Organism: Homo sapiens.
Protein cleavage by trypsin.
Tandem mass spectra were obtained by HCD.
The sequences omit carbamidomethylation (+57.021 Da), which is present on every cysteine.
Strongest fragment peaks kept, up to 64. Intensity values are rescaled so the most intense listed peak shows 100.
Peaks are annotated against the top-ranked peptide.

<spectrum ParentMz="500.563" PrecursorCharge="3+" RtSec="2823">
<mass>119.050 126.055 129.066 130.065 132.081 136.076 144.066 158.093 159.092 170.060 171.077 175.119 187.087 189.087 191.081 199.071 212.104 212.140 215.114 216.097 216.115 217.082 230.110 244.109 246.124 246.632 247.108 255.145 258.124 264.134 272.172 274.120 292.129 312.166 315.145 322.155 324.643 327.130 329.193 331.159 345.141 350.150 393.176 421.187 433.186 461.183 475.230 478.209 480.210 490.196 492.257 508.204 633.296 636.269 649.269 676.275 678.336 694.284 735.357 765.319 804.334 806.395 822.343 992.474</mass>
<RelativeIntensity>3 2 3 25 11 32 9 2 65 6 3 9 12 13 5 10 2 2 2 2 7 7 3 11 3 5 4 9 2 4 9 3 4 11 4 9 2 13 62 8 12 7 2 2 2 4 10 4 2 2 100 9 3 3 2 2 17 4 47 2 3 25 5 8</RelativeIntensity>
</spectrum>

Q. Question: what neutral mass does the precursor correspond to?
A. In daltons, 1498.667, from (m/z − 1.00728) × 3.

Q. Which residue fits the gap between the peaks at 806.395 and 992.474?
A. Peak-to-peak difference 186.079; matches tryptophan (W), residue mass 186.079.

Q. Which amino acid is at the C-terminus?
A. Arginine, R.

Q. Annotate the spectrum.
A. 129.066 = int(AG), 136.076 = imm Y, 158.093 = y1-NH3, 159.092 = imm W, 175.119 = y1, 189.087 = a2, 199.071 = b2-H2O, 216.115 = int(GW-CO), 217.082 = b2, 244.109 = int(GW), 246.632 = y4^2+, 255.145 = y2-NH3, 258.124 = int(WA), 264.134 = int(QY-CO), 272.172 = y2, 292.129 = int(QY), 312.166 = y3-NH3, 315.145 = int(WAG), 322.155 = int(YW-CO), 327.130 = b3-H2O, 329.193 = y3, 331.159 = y5-NH3^2+, 345.141 = b3, 350.150 = int(YW), 393.176 = int(TQY), 421.187 = int(YWA), 475.230 = y4-NH3, 478.209 = int(QYW), 480.210 = a4, 490.196 = b4-H2O, 492.257 = y4, 508.204 = b4, 676.275 = b5-H2O, 678.336 = y5, 694.284 = b5, 735.357 = y6, 765.319 = b6, 804.334 = b7-H2O, 806.395 = y7, 822.343 = b7, 992.474 = y8

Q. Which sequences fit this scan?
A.
1) DTQYWAGWYGPR	99%